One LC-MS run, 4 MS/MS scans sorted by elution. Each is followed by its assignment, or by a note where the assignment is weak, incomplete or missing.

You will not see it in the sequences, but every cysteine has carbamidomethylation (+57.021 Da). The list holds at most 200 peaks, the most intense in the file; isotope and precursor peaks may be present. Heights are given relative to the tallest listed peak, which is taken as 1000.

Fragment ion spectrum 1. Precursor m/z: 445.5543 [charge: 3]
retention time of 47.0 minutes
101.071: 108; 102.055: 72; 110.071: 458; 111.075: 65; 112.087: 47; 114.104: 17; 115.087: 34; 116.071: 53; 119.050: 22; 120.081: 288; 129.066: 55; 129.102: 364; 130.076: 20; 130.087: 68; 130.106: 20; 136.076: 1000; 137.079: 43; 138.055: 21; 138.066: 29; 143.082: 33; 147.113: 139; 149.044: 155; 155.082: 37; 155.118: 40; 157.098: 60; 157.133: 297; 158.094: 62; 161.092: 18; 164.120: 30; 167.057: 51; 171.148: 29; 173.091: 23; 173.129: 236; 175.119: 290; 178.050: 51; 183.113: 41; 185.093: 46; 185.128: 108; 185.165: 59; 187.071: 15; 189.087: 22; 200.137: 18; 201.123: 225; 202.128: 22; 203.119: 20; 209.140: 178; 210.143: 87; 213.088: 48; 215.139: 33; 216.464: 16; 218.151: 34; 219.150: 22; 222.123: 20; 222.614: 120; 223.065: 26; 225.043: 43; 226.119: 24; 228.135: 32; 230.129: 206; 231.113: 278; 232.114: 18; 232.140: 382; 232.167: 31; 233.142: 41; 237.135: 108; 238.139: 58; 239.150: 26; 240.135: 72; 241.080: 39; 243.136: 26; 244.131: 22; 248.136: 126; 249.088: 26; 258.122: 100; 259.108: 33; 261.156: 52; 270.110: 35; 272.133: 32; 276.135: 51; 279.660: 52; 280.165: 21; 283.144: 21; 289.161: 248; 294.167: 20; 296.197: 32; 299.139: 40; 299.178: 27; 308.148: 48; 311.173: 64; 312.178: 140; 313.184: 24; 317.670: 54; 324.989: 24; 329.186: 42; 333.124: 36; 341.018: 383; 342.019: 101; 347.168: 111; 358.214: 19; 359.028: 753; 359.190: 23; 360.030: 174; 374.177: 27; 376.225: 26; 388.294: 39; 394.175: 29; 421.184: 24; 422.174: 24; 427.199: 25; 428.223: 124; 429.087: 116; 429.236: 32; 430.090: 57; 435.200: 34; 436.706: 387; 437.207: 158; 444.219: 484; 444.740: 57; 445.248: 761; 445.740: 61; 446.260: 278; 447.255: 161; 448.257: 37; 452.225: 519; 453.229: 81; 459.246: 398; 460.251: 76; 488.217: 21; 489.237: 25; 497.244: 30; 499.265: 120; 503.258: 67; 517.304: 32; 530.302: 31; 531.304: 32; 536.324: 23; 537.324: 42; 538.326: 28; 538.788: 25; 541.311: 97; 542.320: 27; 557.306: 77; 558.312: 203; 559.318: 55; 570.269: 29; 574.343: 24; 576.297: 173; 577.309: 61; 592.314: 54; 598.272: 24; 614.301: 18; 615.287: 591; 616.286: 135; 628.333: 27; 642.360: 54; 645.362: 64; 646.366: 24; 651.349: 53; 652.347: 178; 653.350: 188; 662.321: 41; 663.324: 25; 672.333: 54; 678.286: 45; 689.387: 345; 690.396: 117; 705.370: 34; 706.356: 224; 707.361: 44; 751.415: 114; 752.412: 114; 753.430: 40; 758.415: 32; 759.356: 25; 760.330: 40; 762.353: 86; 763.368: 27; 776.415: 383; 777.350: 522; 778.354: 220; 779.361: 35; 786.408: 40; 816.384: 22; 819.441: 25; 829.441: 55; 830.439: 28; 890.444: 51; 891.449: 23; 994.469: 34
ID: VRENYDLPDGR isolated at M+1
Certainty: 0.99
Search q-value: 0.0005
Ion assignments: 102.055 = imm(E), 112.087 = imm(R-NH3), 120.081 = b2-NH3(2+), 136.076 = imm(Y), 137.079 = imm(Y)+i, 158.094 = y1-NH3, 175.119 = y1, 222.614 = y4(2+), 232.140 = y2, 233.142 = y2+i, 239.150 = b2-NH3, 270.110 = int(PDG), 347.168 = y3, 427.199 = y4-NH3, 489.237 = int(YDLP), 499.265 = b4, 557.306 = y5, 558.312 = y5+i, 559.318 = y5+2i, 662.321 = b5, 663.324 = b5+i, 672.333 = y6, 760.330 = b6-NH3, 777.350 = b6, 778.354 = b6+i, 779.361 = b6+2i, 890.444 = b7, 891.449 = b7+i

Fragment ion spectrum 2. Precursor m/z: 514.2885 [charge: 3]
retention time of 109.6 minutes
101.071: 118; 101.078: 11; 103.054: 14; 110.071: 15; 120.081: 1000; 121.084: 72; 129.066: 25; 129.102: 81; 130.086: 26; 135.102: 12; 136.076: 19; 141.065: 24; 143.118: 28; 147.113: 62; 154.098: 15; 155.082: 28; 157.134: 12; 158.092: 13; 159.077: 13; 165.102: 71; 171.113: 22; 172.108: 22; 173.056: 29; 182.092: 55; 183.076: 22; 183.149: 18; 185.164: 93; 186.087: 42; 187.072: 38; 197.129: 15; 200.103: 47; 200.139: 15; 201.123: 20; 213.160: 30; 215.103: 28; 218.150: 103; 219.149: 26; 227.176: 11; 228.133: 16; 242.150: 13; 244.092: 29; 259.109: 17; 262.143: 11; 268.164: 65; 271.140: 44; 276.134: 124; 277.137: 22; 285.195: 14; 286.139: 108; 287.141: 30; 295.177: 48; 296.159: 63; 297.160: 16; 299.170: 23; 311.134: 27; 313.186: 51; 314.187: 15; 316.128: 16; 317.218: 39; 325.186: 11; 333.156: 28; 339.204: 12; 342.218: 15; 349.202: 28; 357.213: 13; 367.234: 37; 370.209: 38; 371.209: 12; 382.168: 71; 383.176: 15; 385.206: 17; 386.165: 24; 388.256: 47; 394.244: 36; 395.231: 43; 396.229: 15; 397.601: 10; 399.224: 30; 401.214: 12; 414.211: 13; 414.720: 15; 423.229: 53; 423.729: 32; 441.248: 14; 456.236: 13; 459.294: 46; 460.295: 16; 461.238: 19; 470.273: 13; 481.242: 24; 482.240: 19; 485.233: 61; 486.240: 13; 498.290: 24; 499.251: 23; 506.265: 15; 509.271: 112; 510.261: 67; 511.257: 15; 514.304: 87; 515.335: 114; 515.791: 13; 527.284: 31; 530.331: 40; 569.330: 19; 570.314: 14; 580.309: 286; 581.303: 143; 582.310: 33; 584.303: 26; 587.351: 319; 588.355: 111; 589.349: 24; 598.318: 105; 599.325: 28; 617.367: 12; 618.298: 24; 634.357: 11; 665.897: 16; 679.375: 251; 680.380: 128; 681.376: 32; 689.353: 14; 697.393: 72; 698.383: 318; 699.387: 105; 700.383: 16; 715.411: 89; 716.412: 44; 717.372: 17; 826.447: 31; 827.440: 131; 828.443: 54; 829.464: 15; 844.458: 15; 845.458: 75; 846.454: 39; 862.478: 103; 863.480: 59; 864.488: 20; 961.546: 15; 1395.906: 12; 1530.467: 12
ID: no confident match

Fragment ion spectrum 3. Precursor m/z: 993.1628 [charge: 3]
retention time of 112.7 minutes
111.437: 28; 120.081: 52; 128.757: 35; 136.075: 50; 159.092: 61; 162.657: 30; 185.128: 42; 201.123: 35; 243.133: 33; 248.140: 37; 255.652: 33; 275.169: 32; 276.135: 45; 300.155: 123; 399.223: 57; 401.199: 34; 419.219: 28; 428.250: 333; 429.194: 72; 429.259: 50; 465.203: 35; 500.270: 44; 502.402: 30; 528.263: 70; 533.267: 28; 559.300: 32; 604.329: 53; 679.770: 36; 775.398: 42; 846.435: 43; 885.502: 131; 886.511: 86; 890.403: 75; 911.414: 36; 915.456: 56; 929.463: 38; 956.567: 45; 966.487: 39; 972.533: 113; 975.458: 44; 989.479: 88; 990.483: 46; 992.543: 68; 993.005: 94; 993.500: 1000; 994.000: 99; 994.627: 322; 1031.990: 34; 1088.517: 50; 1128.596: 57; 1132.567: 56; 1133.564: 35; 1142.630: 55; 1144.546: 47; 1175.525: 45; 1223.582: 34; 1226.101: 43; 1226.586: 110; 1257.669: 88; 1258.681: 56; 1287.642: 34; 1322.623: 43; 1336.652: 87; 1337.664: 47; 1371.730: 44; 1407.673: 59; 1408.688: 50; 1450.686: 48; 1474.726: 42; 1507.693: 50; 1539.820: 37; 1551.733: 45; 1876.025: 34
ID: QFLEM(+15.99)MQKPDVDQIDGLSPAISIEQK isolated at M+1
Certainty: 0.45
Other possibilities: QFLEMM(+15.99)QKPDVDQIDGLSPAISIEQK isolated at M+1 (prob. 0.45)
The peaks do not settle the modification site.
Ion assignments, assuming the first: 120.081 = imm(F), 248.140 = a2, 275.169 = y2, 276.135 = b2, 500.270 = y4-NH3, 604.329 = y5, 885.502 = y8, 886.511 = y8+i, 972.533 = y9, 1142.630 = y11, 1257.669 = y12, 1258.681 = y12+i

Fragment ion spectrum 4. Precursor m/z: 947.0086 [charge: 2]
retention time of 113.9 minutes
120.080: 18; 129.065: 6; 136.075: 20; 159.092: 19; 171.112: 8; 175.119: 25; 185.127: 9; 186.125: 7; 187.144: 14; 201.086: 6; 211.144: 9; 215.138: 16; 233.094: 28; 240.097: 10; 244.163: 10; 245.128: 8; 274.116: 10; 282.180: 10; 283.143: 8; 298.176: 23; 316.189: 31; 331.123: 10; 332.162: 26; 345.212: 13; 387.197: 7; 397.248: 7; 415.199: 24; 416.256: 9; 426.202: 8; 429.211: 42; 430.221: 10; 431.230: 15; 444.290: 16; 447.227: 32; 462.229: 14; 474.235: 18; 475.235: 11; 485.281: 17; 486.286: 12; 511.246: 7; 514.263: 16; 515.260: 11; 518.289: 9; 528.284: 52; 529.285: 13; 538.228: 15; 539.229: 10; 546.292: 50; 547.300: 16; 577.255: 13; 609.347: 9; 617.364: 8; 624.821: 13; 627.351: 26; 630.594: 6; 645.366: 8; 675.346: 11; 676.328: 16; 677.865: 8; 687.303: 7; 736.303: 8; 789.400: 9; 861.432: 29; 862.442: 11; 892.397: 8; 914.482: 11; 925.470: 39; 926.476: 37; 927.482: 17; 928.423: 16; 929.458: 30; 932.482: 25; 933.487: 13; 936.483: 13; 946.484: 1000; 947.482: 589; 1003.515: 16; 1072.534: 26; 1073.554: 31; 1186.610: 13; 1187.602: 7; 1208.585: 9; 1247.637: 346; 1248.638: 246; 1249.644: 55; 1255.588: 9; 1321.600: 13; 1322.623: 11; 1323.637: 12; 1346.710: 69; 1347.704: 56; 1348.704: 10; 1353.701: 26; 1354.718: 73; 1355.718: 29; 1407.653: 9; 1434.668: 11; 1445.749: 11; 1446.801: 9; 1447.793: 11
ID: TITMVVPFAAGGSTDVVAR isolated at M+1
Certainty: 0.99
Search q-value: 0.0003
Ion assignments: 120.080 = imm(F), 129.065 = int(AG), 171.112 = int(VA), 175.119 = y1, 187.144 = a2, 215.138 = b2, 233.094 = int(TM), 245.128 = int(PF), 298.176 = b3-H2O, 316.189 = b3, 332.162 = int(TMV), 429.211 = b4-H2O, 431.230 = y9(2+), 444.290 = y4, 447.227 = b4, 528.284 = b5-H2O, 529.285 = b5-H2O+i, 546.292 = b5, 547.300 = b5+i, 617.364 = a6, 627.351 = b6-H2O, 645.366 = b6, 861.432 = y9, 862.442 = y9+i, 914.482 = y10-H2O, 932.482 = y10, 933.487 = y10+i, 1003.515 = y11, 1247.637 = y13, 1248.638 = y13+i, 1249.644 = y13+2i, 1346.710 = y14, 1347.704 = y14+i, 1348.704 = y14+2i, 1445.749 = y15

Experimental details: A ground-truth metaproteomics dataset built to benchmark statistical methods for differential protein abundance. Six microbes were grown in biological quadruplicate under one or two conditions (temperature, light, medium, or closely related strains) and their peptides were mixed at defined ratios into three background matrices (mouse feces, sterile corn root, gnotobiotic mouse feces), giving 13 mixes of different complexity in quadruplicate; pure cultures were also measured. Digestion protease: trypsin. Instrument used: Orbitrap Exploris 480. Fragmentation used: HCD.